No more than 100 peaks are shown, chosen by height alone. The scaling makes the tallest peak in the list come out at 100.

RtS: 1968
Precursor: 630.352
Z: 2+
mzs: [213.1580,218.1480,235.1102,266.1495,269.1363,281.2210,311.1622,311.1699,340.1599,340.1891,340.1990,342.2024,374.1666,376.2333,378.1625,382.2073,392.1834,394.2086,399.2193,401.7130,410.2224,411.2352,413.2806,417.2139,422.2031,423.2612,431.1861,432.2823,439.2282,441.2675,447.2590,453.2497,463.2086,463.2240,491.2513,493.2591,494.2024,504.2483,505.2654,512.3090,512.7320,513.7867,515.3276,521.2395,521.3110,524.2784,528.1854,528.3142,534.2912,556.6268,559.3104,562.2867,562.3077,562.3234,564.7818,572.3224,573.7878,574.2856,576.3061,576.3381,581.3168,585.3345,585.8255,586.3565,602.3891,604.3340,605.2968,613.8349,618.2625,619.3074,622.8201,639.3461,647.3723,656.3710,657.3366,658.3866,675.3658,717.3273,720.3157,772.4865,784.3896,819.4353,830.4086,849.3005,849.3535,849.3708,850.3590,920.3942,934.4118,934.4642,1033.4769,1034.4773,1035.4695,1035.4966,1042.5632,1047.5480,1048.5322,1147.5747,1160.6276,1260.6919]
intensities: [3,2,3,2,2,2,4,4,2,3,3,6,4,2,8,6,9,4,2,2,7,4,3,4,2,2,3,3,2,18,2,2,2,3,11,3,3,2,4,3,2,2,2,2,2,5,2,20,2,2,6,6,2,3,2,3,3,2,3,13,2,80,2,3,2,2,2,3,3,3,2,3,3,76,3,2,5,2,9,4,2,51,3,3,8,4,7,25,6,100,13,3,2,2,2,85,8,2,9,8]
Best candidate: VLIDYAGPNVAK 0.99
Modifications: none
Formula: C58H94N14O17
Theoretical neutral mass: 1258.6921 Da
Cleavages seen: 8 of 11
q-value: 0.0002
From protein: Arginine--tRNA ligase (argS, B8H4W0)
Organism: Caulobacter vibrioides
Observed mass: 1258.689 Da
Explained peaks: 213.1580 (b2), 218.1480 (y2), 311.1699 (internal PNV), 340.1599 (internal AGPN), 342.2024 (internal LID), 382.2073 (internal PNVA), 392.1834 (internal IDY), 401.7130 (y8-17(2+)), 410.2224 (y8(2+)), 423.2612 (b4-18), 441.2675 (b4), 505.2654 (internal LIDY), 524.2784 (y10(2+)), 528.3142 (y5), 576.3381 (a5), 585.3345 (y6), 604.3340 (b5), 639.3461 (y7-17), 647.3723 (a6), 656.3710 (y7), 675.3658 (b6), 819.4353 (y8), 934.4642 (y9), 1042.5632 (b10), 1047.5480 (y10), 1160.6276 (y11)

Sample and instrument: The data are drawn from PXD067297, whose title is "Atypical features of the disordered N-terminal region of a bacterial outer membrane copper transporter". The sample derives from Caulobacter vibrioides NA1000. Conditions of this sample: strain: NA1000; medium: PYE. The protease used was trypsin. MS used: timsTOF Pro.